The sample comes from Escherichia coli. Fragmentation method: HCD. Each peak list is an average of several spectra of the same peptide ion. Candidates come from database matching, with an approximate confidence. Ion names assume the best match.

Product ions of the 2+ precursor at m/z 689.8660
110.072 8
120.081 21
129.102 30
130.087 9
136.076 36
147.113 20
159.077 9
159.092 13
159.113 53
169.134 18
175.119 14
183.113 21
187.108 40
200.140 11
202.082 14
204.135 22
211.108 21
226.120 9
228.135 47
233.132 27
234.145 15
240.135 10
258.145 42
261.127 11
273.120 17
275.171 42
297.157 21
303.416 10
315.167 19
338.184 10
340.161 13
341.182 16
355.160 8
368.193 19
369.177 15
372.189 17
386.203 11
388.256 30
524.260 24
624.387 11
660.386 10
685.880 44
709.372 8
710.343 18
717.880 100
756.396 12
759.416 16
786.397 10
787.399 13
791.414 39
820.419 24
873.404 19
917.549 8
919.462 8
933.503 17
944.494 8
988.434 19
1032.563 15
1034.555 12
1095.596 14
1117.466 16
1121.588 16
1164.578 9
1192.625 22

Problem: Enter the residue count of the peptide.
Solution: The peptide is 13 residues long.

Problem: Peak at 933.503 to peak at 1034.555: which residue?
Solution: Taking the difference yields 101.052, in agreement with threonine (T), residue mass 101.048.

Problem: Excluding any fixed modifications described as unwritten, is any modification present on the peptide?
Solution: Yes, as follows: carbamidomethylation on C7.

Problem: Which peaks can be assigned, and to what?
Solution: 129.102 [y1-H2O]; 130.087 [y1-NH3]; 147.113 [y1]; 159.113 [a2]; 187.108 [b2]; 240.135 [b3-H2O]; 258.145 [b3]; 820.419 [y7]; 933.503 [y8]; 1034.555 [y9]; 1121.588 [y10]; 1192.625 [y11]

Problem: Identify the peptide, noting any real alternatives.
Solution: SVASTLC[+57.0215]VVESVK (confident, 99%)